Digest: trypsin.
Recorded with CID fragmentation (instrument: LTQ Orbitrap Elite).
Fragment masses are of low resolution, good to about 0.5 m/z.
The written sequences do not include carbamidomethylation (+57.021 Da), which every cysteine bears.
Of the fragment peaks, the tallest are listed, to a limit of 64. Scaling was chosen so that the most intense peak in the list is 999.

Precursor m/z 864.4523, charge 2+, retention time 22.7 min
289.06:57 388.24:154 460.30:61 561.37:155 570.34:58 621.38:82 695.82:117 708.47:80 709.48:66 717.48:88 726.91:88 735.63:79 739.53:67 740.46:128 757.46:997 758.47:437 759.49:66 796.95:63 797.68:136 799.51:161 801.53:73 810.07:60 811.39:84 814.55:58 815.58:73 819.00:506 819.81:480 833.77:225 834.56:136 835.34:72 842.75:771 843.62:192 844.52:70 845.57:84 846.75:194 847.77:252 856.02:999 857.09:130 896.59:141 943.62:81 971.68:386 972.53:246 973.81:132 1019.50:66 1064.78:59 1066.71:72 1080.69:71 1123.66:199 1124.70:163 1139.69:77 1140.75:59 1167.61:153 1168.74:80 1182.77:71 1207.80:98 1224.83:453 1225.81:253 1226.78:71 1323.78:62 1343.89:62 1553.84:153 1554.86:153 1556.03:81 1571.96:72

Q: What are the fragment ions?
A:
460.30: y4
561.37: y5 +T
757.46: y7 +PV
621.38: y11 2+
388.24: b3 +VCQ
815.58: b7
971.68: b8 +R
1167.61: b10 +PV
1553.84: b14
739.53: y7-H2O
740.46: y7-NH3
896.59: y8-NH3
1066.71: y9-NH3
1123.66: y10-NH3
1323.78: y12-NH3
570.34: b5-H2O
943.62: a8
1139.69: a10
758.47: y7 isotope
972.53: b8 isotope
1124.70: y10-NH3 isotope
1168.74: b10 isotope
1554.86: b14 isotope

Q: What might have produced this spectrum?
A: VCQVTGK(+42.01)RPVTGNNR, 0.99